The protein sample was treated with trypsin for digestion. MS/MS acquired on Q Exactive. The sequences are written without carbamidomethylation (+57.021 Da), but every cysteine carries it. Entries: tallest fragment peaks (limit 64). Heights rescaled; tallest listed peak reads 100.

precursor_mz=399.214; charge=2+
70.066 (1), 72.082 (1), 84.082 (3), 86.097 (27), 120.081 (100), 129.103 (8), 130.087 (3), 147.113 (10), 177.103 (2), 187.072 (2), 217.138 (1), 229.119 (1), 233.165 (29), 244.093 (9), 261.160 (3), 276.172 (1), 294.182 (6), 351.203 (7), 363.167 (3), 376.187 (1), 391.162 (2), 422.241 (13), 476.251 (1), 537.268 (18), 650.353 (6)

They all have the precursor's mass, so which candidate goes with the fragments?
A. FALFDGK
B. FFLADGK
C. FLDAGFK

FLDAGFK, option C. Ion matches (b and y): 2 for A, 2 for B and 8 for C.

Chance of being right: 0.99
Marked peaks: {"147.113": "y1", "294.182": "y2", "351.203": "y3", "422.241": "y4", "537.268": "y5", "650.353": "y6", "261.160": "b2", "376.187": "b3", "129.103": "y1-H2O", "130.087": "y1-NH3", "276.172": "y2-H2O", "233.165": "a2", "187.072": "int(DA)", "229.119": "int(LD)", "244.093": "int(DAG)", "391.162": "int(DAGF)", "84.082": "Imm-K-NH3", "86.097": "Imm-L/I", "120.081": "Imm-F"}